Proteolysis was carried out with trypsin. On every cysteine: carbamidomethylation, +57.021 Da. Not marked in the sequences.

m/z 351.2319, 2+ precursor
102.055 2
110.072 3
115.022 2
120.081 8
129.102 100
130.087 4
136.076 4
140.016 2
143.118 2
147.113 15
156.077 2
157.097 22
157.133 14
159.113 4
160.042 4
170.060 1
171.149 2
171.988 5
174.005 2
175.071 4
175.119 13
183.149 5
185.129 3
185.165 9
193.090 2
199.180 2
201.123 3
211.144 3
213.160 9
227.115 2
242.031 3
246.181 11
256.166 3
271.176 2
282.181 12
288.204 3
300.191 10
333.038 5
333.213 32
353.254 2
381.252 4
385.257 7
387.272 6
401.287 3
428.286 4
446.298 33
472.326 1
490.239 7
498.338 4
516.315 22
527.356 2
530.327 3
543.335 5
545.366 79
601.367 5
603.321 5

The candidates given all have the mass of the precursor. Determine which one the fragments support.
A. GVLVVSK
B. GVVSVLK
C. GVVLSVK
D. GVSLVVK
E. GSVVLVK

C, which is GVVLSVK. b and y ions matched in the spectrum: 4 for A, 5 for B, 7 for C, 4 for D and 2 for E.

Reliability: 0.98
Ions assigned:
* 147.113 = y(1)
* 246.181 = y(2)
* 333.213 = y(3)
* 446.298 = y(4)
* 545.366 = y(5)
* 157.097 = b(2)
* 256.166 = b(3)
* 130.087 = y(1)-NH3
* 428.286 = y(4)-H2O
* 527.356 = y(5)-H2O
* 129.102 = a(2)
* 185.165 = int. VL-CO
* 201.123 = int. LS
* 213.160 = int. VL
* 282.181 = int. VLS-H2O
* 300.191 = int. VLS